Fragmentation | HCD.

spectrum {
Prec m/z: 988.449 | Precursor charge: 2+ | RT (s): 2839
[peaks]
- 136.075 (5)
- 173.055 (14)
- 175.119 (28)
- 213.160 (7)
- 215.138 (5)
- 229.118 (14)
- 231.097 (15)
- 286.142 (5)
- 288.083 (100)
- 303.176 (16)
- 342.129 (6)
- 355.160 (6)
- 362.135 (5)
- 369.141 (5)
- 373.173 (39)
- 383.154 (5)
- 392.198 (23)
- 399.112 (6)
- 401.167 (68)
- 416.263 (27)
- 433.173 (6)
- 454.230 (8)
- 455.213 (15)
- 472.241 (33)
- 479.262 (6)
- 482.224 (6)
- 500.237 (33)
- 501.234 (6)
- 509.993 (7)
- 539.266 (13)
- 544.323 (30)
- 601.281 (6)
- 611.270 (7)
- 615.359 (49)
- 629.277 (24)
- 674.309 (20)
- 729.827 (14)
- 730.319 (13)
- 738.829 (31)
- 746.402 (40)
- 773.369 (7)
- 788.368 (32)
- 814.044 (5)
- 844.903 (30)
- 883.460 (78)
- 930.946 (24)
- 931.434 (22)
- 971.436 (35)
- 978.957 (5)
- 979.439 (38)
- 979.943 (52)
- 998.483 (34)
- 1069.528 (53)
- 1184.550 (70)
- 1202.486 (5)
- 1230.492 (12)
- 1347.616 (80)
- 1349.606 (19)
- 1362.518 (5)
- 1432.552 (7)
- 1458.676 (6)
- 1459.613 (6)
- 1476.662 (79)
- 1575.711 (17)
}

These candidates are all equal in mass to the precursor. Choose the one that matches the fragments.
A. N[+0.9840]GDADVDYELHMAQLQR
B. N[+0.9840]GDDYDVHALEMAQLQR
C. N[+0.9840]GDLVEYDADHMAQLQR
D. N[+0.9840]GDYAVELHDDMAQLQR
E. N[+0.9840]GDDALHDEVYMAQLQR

C, i.e. N[+0.9840]GDLVEYDADHMAQLQR. b and y ions with a match: 13 for A, 12 for B, 25 for C, 12 for D and 12 for E.

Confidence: very strong
Peak identities: 136.08 -> Imm-Y; 173.06 -> b2; 175.12 -> y1; 213.16 -> internal LV; 229.12 -> internal DL; 286.14 -> internal GDL; 288.08 -> b3; 303.18 -> y2; 373.17 -> a4; 383.15 -> b4-H2O; 401.17 -> b4; 416.26 -> y3; 472.24 -> a5; 482.22 -> b5-H2O; 500.24 -> b5; 544.32 -> y4; 601.28 -> a6; 611.27 -> b6-H2O; 615.36 -> y5; 629.28 -> b6; 674.31 -> y11^2; 729.83 -> y12-H2O^2; 730.32 -> y12-NH3^2; 738.83 -> y12^2; 746.40 -> y6; 788.37 -> y13^2; 844.90 -> y14^2; 883.46 -> y7; 930.95 -> y16^2; 979.44 -> parent-H2O^2; 979.94 -> parent-NH3^2; 998.48 -> y8; 1069.53 -> y9; 1184.55 -> y10; 1230.49 -> b11; 1347.62 -> y11; 1432.55 -> b13; 1459.61 -> y12-NH3; 1476.66 -> y12; 1575.71 -> y13